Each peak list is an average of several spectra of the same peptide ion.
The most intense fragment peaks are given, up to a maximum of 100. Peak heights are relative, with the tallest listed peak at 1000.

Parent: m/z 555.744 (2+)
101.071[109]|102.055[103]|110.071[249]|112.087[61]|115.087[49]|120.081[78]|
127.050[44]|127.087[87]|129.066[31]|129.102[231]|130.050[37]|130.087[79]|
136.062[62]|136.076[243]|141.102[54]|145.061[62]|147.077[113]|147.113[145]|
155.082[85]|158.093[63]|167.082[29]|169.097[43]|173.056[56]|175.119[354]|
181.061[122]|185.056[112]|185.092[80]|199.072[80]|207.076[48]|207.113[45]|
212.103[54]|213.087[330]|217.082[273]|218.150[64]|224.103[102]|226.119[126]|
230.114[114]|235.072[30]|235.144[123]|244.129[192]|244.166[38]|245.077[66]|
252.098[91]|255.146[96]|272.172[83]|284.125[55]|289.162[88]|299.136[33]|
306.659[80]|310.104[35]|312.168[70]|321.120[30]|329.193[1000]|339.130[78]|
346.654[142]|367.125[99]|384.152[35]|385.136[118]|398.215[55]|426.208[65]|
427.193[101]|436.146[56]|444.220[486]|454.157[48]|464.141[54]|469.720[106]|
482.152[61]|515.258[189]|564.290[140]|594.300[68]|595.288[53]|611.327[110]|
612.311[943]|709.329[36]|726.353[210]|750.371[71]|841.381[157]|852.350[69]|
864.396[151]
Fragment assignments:
329.19  y3
612.31  y6
444.22  y4
175.12  y1
213.09  int PD
726.35  y7
515.26  y5
841.38  y8
385.14  b4
469.72  y9²⁺
427.19  y4-NH3
367.13  b4-H2O
255.15  y2-NH3
252.10  b3-H2O
127.09  int GP-CO
155.08  int GP
272.17  y2
185.09  int PD-CO
306.66  y6²⁺
312.17  y3-NH3
426.21  y4-H2O
158.09  y1-NH3
145.06  a2
112.09  immonium R-NH3
482.15  b5-NH3
173.06  b2
284.13  int PAN(deam)
212.10  int NP
141.10  int PA-CO
595.29  y6-NH3
169.10  int PA
709.33  y7-NH3
384.15  int GPDN
Proposed peptide: DGPDNPAN(deam)GPR, 0.99
Modifications: deamidation on N8 | Bonds covered: 9 of 10 | Protein: Membrane protein insertase YidC (yidC, P25714) | Stretches of unproven order: D1-G2

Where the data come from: Organism(s): Escherichia coli. Fragmentation type: HCD.